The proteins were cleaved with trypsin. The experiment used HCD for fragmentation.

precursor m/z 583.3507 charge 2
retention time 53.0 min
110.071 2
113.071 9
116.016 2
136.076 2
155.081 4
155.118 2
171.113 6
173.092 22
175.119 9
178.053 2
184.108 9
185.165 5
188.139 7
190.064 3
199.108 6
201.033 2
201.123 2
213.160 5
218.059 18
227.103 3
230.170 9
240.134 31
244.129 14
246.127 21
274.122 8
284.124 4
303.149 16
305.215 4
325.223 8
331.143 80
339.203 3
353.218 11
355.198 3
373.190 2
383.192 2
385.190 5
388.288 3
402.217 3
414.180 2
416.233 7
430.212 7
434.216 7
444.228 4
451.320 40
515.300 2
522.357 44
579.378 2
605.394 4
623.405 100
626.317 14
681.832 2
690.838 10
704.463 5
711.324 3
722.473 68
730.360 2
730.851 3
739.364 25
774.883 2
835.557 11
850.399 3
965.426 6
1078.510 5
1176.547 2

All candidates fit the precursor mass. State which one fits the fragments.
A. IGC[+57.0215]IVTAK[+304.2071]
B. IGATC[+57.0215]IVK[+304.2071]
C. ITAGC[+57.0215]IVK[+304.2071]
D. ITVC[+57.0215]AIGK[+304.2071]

Select A (IGC[+57.0215]IVTAK[+304.2071]).

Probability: 99%
Fragment assignments: 155.081 -> int(TA-18), 171.113 -> b2, 173.092 -> int(TA), 185.165 -> int(IV-28), 190.064 -> int(GC[+57.0215]-28), 201.123 -> int(VT), 213.160 -> int(IV), 218.059 -> int(GC[+57.0215]), 246.127 -> int(C[+57.0215]I-28), 274.122 -> int(C[+57.0215]I), 303.149 -> a3, 305.215 -> intact tag, 331.143 -> b3, 373.190 -> int(C[+57.0215]IV), 416.233 -> a4, 430.212 -> int(GC[+57.0215]IV), 444.228 -> b4, 451.320 -> y1, 522.357 -> y2, 605.394 -> y3-18, 623.405 -> y3, 704.463 -> y4-18, 722.473 -> y4, 835.557 -> y5